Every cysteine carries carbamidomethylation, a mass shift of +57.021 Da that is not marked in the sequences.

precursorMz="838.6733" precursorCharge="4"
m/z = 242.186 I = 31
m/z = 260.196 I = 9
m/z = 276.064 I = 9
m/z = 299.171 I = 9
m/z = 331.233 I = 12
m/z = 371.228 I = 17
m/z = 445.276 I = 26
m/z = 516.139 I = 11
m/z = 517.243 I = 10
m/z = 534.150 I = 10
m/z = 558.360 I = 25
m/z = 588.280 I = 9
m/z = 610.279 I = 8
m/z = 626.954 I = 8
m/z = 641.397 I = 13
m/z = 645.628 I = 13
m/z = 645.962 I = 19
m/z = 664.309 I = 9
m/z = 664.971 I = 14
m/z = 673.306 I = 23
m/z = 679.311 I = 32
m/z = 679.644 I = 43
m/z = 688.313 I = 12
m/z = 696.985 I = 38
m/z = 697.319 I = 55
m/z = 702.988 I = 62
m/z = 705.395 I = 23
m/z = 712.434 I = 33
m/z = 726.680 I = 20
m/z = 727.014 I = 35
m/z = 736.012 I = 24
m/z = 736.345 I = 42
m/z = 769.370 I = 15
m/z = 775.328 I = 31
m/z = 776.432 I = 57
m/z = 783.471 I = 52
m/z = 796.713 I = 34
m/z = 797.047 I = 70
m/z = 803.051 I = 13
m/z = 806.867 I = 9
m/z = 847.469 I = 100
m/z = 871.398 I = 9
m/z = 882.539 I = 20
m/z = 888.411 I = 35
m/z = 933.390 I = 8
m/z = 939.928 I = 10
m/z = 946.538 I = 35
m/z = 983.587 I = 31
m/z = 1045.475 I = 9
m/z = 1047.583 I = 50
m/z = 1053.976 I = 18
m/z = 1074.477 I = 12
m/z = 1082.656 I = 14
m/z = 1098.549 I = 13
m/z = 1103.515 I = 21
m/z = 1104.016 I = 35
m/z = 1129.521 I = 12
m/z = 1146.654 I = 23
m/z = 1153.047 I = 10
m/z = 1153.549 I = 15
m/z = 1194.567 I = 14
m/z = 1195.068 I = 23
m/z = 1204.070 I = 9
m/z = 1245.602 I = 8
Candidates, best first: {"LKEECDIPIFHDDQHGTAVVTVAAM[+15.9949]INALK": 0.99}
Modified residues: oxidation on M25
Elemental formula: C146H235N39O47S2
Calculated monoisotopic mass: 3350.6639 Da
Share of listed intensity explained: 70%
Cleavages seen: 19 of 29
Source protein: Malic protein NAD-binding protein (Cthe_0344, A3DCA3)
Location: 147-176
Protein's organism: Acetivibrio thermocellus
Residues whose order the peaks leave open: L1-K2, E4-D6, P8-I9, F10-D13, Q14-G16, L29-K30
Fragment assignments:
242.186 → b2
260.196 → y2
276.064 → int(CD)
299.171 → int(INA)
331.233 → y3
371.228 → b3
445.276 → y4
534.150 → int(EECD)
558.360 → y5
641.397 → y6-CH4SO
645.628 → b16 3+
645.962 → b16 3+ isotope
679.311 → b17 3+
679.644 → b17 3+ isotope
702.988 → b18 3+
705.395 → y6
712.434 → y7-CH4SO
736.012 → b19 3+
736.345 → b19 3+ isotope
775.328 → b6
776.432 → y7
783.471 → y8-CH4SO
806.867 → b13 2+
847.469 → y8
882.539 → y9-CH4SO
888.411 → b7
946.538 → y9
983.587 → y10-CH4SO
1045.475 → b18-NH3 2+
1047.583 → y10
1053.976 → b18 2+
1082.656 → y11-CH4SO
1098.549 → b9
1103.515 → b19 2+
1104.016 → b19 2+ isotope
1146.654 → y11
1153.047 → b20 2+
1153.549 → b20 2+ isotope
1194.567 → b21-H2O 2+
1195.068 → b21-NH3 2+

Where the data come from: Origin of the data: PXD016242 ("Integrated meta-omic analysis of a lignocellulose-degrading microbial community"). Sample details: organism: SEM1b microbial consortium (Ruminiclostridium thermocellum, Coprothermobacter proteolyticus, Methanothermobacter thermautotrophicus and others); material: cells from culture; medium: spruce cellulose medium; time: 13 h. Protein digestion was performed with trypsin. The mass spectrometer used was Q Exactive, with HCD as the fragmentation method.